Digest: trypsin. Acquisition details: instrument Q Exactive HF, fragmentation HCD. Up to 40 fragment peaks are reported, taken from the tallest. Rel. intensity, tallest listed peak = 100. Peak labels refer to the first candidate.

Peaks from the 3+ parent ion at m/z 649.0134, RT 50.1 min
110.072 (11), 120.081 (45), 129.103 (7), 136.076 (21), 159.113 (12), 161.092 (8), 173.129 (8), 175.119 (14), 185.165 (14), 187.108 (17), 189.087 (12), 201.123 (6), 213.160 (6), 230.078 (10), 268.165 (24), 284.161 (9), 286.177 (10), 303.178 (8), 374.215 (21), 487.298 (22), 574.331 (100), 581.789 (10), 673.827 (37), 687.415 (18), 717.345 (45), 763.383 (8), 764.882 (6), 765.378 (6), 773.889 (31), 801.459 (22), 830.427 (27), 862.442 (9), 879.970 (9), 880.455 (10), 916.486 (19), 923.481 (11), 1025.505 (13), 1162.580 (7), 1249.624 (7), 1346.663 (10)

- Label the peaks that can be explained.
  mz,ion
110.072,immonium H
136.076,immonium Y
159.113,a_2
173.129,internal LS-CO
175.119,y_1
185.165,internal VI-CO
187.108,b_2
201.123,internal LS
213.160,internal VI
268.165,b_3-H2O
286.177,b_3
581.789,y_9^2+
673.827,y_11^2+
717.345,y_12^2+
764.882,y_13-H2O^2+
765.378,y_13-NH3^2+
773.889,y_13^2+
830.427,y_14^2+
862.442,y_7
879.970,y_15^2+
923.481,y_16^2+
1025.505,y_8
1162.580,y_9
1249.624,y_10
1346.663,y_11

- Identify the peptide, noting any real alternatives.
  VSVILSPSHYEIC(cam)ATLR 99%